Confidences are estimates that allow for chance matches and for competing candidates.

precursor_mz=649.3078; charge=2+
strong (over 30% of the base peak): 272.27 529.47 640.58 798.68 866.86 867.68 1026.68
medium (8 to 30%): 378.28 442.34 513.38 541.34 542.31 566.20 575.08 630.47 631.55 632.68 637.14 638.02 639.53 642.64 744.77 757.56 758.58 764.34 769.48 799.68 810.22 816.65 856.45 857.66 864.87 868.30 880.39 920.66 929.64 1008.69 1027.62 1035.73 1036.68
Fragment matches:
m/z 272.27: y2
m/z 442.34: y4
m/z 529.47: y5
m/z 642.64: y6
m/z 757.56: y7
m/z 920.66: y8
m/z 1035.73: y9
m/z 378.28: b3
m/z 541.34: b4
m/z 769.48: b6
m/z 856.45: b7
m/z 1026.68: b9
m/z 513.38: a4
m/z 640.58: p-H2O(2+)
m/z 758.58: y7 iso1
m/z 1027.62: b9 iso1
m/z 1036.68: y9 iso1
Plausible peptides:
#1 FDDYDLSGIPR: 99%
Mods: none
Chemical formula: C58H84N14O20
Theoretical neutral mass: 1296.5986 Da
Explained intensity: 47%
Bonds covered: 7 of 10
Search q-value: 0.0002
Order not fixed by the main ion series: F1-D2, G8-I9, P10-R11

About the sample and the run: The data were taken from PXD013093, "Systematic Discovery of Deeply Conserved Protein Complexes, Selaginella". Sample species: Selaginella moellendorffii. Co-fractionation mass spectrometry of a native protein extract from the spike moss Selaginella moellendorffii to discover conserved protein complexes. One extract from green tissue was separated by size exclusion chromatography and by a triple-column ion exchange series, and each fraction was analysed by LC-MS/MS. Conditions of this sample: run type: fraction series; material: green tissue; extract: native protein extract, size exclusion chromatography; fraction: SEC fraction 05. Digestion of the proteins employed trypsin. Tandem mass spectra were obtained on Orbitrap Fusion Lumos. Low-resolution MS/MS; allow 0.5 m/z on fragment masses.